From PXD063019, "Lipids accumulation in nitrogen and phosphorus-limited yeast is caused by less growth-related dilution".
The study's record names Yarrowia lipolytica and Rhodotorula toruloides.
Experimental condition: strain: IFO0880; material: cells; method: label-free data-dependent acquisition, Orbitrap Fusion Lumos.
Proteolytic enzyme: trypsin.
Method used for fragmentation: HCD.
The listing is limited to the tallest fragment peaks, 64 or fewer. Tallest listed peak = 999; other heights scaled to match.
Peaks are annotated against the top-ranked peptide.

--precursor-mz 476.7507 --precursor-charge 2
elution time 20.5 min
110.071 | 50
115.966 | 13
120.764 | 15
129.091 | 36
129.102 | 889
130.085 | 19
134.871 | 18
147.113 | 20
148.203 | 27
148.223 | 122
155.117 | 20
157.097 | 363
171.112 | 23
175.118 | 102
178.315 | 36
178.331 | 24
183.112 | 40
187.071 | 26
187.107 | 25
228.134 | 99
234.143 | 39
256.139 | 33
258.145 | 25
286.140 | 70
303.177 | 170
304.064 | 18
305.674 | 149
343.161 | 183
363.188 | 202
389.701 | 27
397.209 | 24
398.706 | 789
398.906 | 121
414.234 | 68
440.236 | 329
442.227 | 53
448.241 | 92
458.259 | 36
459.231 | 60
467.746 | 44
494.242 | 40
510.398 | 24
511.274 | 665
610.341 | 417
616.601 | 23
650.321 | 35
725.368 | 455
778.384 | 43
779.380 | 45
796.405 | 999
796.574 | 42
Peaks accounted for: y1 +R = 175.118, y2 +Q = 303.177, y3 +H = 440.236, y4 +A = 511.274, y4^2 = 256.139, y5 +V = 610.341, y5^2 = 305.674, y6 +D = 725.368, y6^2 = 363.188, y7 +A = 796.405, y7^2 = 398.706, y8^2 +V = 448.241, b2 +GV = 157.097, b3 +A = 228.134, b4 +D = 343.161, b5 +V = 442.227, b7 +AH = 650.321, b8 +Q = 778.384, y4-17 = 494.242, y7-17 = 779.380, a2 = 129.102, a5 = 414.234, parent-18^2 = 467.746, int. VA = 171.112, int. AD = 187.071, int. VAD = 286.140, immonium H = 110.071
Top candidate: GVADVAHQR
Match confidence: 99%
Molecular formula: C39H65N15O13; Monoisotopic mass: 951.4886 Da; Matched intensity: 88%; Bond coverage: 8 of 8; Protein: Eukaryotic translation initiation factor 3 subunit B (PRT1, A0A0K3CEB3); Measured neutral mass: 951.487 Da; Peptide ends: one end was not made by the enzyme